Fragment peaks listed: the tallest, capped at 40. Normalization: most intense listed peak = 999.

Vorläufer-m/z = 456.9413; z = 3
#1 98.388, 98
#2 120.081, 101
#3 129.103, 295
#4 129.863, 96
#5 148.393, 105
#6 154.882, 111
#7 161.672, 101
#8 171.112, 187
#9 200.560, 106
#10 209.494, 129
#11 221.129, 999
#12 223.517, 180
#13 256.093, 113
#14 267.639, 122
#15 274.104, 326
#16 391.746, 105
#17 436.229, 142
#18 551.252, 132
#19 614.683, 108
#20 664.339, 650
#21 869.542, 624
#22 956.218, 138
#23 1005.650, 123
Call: LGTDLPAALEKLK
Chance of being right: 0.60
Peaks accounted for:
- 129.103: y1-H2O
- 171.112: b2
- 869.542: y8

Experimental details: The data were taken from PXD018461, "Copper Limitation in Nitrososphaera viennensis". The sample was sourced from Nitrososphaera viennensis EN76. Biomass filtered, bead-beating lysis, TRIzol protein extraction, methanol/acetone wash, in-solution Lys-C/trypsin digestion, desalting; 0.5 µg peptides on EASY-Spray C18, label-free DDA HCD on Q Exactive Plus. Digestion: trypsin. Instrument used: Q Exactive Plus. Fragments with a clear isotope pattern were recalculated as singly charged ions.